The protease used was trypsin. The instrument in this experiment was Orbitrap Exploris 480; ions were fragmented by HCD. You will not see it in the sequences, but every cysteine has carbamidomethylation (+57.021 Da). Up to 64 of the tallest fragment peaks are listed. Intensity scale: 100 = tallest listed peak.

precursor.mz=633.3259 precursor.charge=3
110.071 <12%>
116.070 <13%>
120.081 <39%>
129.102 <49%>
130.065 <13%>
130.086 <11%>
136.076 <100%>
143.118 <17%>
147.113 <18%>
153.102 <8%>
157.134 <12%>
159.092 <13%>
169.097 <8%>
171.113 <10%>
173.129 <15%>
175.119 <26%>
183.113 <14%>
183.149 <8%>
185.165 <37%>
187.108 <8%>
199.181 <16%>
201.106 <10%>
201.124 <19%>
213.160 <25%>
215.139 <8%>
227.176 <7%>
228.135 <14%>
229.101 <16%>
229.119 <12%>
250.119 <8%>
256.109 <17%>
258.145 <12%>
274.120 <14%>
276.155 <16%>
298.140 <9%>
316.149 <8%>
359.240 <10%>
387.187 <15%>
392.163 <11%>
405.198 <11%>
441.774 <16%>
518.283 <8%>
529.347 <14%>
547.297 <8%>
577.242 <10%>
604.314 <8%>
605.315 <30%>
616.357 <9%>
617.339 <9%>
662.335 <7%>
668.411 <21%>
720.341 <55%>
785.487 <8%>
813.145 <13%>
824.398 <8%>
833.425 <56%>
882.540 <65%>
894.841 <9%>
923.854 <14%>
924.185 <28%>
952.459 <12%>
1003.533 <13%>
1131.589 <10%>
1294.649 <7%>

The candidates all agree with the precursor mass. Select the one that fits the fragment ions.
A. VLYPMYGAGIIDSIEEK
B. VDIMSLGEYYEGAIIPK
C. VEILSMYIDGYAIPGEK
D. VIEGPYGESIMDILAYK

Answer: A (VLYPMYGAGIIDSIEEK). Count the b and y ions that match: 14 for A, 1 for B, 3 for C and 2 for D.

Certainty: 99%
Fragment annotation: 147.11: y1, 276.16: y2, 405.20: y3, 518.28: y4, 605.32: y5, 720.34: y6, 833.43: y7, 1003.53: y9, 1131.59: y11, 1294.65: y12, 213.16: b2, 604.31: b5, 824.40: b7, 952.46: b9, 129.10: y1-18, 130.09: y1-17, 258.15: y2-18, 387.19: y3-18, 185.17: a2, 143.12: internal-GI-28, 171.11: internal-GI, 173.13: internal-SI-28, 183.11: internal-SI-18, 199.18: internal-II-28, 201.11: internal-PM-28, 201.12: internal-SI, 227.18: internal-II, 229.10: internal-PM, 229.12: internal-ID, 298.14: internal-IDS-18, 316.15: internal-IDS, 392.16: internal-YPM, 577.24: internal-PMYGAG, 136.08: imm. Y